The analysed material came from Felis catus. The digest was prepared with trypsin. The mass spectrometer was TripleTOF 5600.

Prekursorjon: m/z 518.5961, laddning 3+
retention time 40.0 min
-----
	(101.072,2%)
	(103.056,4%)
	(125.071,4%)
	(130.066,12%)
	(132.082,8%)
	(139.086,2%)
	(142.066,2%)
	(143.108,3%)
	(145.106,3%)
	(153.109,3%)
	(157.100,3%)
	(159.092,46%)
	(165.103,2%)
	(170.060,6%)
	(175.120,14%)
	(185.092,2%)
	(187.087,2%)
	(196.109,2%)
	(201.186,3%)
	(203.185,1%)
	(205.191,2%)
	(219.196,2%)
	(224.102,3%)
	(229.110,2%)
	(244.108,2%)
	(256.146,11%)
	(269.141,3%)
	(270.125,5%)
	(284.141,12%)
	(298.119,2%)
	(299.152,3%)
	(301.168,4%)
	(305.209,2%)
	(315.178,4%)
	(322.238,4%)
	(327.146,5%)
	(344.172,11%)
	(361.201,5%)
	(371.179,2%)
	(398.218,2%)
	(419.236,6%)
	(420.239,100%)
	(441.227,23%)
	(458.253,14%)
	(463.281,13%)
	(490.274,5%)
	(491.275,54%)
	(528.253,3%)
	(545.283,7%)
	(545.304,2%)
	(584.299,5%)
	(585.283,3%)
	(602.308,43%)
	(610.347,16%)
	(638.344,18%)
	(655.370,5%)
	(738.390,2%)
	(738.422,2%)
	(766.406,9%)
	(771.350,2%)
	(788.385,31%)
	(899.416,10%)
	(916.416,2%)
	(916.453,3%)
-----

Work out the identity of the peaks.
mz,ion
175.12,y_1
361.20,y_2
458.25,y_3
545.28,y_4
602.31,y_5
788.39,y_6
916.45,y_7
420.24,b_1
491.28,b_2
638.34,b_3
766.41,b_4
344.17,y_2-NH3
441.23,y_3-NH3
528.25,y_4-NH3
584.30,y_5-H2O
585.28,y_5-NH3
771.35,y_6-NH3
899.42,y_7-NH3
463.28,a_2
610.35,a_3
185.09,internal SP
244.11,internal WG
256.15,internal PW-CO
284.14,internal PW
101.07,imm(Q)
159.09,imm(W)

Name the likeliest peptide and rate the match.
[+304.2054]-DAFQWGSPWR [0.99]

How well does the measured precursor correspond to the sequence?
Calc. m/z 518.5983, error -4.2 ppm.

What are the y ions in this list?
y1, y2, y3, y4, y5, y6 and y7.